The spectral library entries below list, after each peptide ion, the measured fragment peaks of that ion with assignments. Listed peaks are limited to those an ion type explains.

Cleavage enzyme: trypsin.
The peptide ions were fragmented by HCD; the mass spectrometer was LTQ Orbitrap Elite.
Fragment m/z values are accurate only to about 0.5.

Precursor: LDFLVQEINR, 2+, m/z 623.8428
```text
120.09: 6440 <immonium F>,
175.21: 881 <y1>,
201.20: 1172 <a2>,
229.17: 2440 <b2>,
289.22: 1590 <y2>,
376.20: 6166 <b3>,
377.25: 1058 <b3 13C>,
402.21: 1266 <y3>,
461.24: 1421 <a4>,
471.40: 541 <b4-H2O>,
489.30: 1820 <b4>,
490.11: 601 <b4 13C>,
510.12: 876 <y8++>,
531.32: 2386 <y4>,
532.36: 575 <y4 13C>,
560.30: 489 <a5>,
567.40: 734 <y9++>,
641.39: 843 <y5-H2O>,
642.42: 965 <y5-NH3>,
659.39: 9047 <y5>,
660.40: 2311 <y5 13C>,
741.39: 485 <y6-NH3>,
758.47: 9999 <y6>,
759.41: 2881 <y6 13C>,
871.54: 3520 <y7>,
872.51: 1349 <y7 13C>,
1018.67: 1936 <y8>,
1019.70: 1086 <y8 13C>,
1133.66: 1754 <y9>,
1134.60: 541 <y9 13C>
```
Chance of being right: 99%